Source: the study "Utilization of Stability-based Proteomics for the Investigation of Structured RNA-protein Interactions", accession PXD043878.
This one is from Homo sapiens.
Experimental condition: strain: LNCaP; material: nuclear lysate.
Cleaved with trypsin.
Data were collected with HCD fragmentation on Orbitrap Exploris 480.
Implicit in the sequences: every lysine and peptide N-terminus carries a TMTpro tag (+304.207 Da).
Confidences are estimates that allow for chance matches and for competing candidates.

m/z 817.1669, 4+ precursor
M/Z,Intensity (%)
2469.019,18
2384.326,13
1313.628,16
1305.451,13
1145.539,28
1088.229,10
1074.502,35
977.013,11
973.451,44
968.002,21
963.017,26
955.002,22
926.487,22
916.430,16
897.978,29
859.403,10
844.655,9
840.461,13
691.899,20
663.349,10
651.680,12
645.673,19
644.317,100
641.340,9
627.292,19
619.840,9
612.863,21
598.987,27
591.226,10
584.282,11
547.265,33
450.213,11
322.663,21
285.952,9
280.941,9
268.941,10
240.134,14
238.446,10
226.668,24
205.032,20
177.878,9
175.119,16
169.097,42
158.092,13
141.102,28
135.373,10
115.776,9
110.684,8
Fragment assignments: 175.119 (y1+), 450.213 (y4+), 547.265 (y5+), 644.317 (y6+), 322.663 (y6++), 859.403 (y8+), 916.430 (y9+), 973.451 (y10+), 1074.502 (y11+), 1145.539 (y12+), 1313.628 (y14+), 612.863 (b5++), 691.899 (b7++), 840.461 (b10++), 897.978 (b11++), 598.987 (b11+++), 926.487 (b12++), 977.013 (b13++), 651.680 (b13+++), 158.092 (y1-NH3+), 627.292 (y6-NH3+), 968.002 (b13-H2O++), 141.102 (int PA-CO), 169.097 (int PA), 240.134 (int PAA)
Shortlist:
1. RKSEDGTPAEDGTPAATGGSQPPSMGR: 99%
Formula: C122[13C]14H223N37[15N]4O49S | Monoisotopic mass: 3264.6290 Da | Explained intensity: 68% | Backbone bonds with an ion: 15 of 26 | Precursor neutral mass: 3264.638 Da | Residues the ladder does not order: R1-D5, G6-T7, P8-E10, P14-A15, S20-Q21, S24-G26